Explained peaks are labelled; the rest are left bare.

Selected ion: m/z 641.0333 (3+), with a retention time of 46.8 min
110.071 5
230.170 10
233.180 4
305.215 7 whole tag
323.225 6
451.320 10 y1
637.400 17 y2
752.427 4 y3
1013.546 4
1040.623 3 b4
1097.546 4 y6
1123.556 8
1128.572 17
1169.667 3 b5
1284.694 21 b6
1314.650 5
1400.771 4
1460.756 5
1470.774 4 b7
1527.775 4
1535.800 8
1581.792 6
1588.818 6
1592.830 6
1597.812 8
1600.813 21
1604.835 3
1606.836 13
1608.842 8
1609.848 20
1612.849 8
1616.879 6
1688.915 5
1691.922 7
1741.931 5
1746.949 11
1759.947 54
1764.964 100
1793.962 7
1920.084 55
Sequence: [TMTpro]-SK[TMTpro]SEEDWK[TMTpro]
Match confidence: 0.90
PTMs: a TMTpro tag on the N-terminus, a TMTpro tag on K2 and a TMTpro tag on K8 | Molecular formula: C67[13C]21H140N14[15N]6O26 | Theoretical neutral mass: 1920.0774 Da | Precursor mass error: +0.3 ppm | Intensity explained: 15% | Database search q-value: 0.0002 | Protein: Oxysterol-binding protein-related protein 1 (Osbpl1a, Q8K4M9) | Position in protein: 908-915 | Taxon: Rattus norvegicus | Neutral mass: 1920.078 Da

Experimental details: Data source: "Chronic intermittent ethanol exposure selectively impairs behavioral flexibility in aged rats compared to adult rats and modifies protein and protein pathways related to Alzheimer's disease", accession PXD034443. The sample was obtained from Rattus norvegicus. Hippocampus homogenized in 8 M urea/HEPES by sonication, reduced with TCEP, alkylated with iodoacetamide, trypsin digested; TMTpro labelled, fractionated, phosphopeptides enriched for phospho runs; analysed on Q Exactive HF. Digest: trypsin. Note that the instrument was Q Exactive HF.